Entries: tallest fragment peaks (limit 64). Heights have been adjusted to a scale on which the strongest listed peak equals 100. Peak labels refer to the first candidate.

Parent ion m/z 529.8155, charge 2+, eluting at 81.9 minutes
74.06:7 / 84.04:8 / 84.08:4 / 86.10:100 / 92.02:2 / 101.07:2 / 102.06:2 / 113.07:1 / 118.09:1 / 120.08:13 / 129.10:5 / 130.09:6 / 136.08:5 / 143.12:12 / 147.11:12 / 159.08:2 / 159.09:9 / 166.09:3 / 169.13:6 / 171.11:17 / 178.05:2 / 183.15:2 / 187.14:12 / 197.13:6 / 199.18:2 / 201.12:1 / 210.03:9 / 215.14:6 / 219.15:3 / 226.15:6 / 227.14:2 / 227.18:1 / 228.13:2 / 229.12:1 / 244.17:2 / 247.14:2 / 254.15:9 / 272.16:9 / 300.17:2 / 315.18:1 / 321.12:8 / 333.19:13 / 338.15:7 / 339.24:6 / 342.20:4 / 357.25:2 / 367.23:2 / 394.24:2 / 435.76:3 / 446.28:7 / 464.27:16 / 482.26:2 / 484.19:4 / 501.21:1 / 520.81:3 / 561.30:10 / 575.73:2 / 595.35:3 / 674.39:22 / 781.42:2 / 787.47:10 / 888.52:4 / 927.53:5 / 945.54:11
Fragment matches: 147.11 -> y1 +K, 333.19 -> y2 +W, 446.28 -> y3 +L, 561.30 -> y4 +D, 674.39 -> y5 +L, 787.47 -> y6 +L, 394.24 -> y6++, 888.52 -> y7 +T, 945.54 -> y8 +G, 171.11 -> b2 +LG, 272.16 -> b3 +T, 129.10 -> y1-H2O, 130.09 -> y1-NH3, 315.18 -> y2-H2O, 435.76 -> y7-H2O++, 927.53 -> y8-H2O, 464.27 -> y8-H2O++, 254.15 -> b3-H2O, 367.23 -> b4-H2O, 595.35 -> b6-H2O, 143.12 -> a2, 244.17 -> a3, 520.81 -> precursor-H2O++, 159.08 -> GT internal, 187.14 -> TL-CO internal, 197.13 -> TL-H2O internal, 199.18 -> LL-CO internal, 201.12 -> LD-CO internal, 215.14 -> TL internal, 227.18 -> LL internal, 229.12 -> LD internal, 300.17 -> LW internal, 342.20 -> LLD internal, 74.06 -> imm(T), 84.08 -> imm(K-NH3), 86.10 -> imm(L/I), 159.09 -> imm(W)
Potential peptides: {"LGTLLDLWK": 0.99}
Calculated mass: 1057.6172 Da; Precursor mass error: -0.7 ppm; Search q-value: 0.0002; Organism: Porites lobata; Neutral mass: 1057.616 Da; Residues whose order the peaks leave open: none

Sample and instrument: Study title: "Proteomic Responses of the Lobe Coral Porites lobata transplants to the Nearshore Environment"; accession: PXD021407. The sample was obtained from Porites lobata. Reciprocal transplant experiment with lobe coral colonies from a polluted nearshore site and a less polluted offshore site, testing whether the populations are locally adapted. Fragments of three colonies per population were back- or cross-transplanted for 30 days (4 origin-by-site treatments) and the coral host proteome was compared. Recorded for this sample: material: coral fragment; extract: host S9 post-mitochondrial protein fraction, tryptic digest. Digestion of the proteins employed trypsin. Measured on Q Exactive (HCD).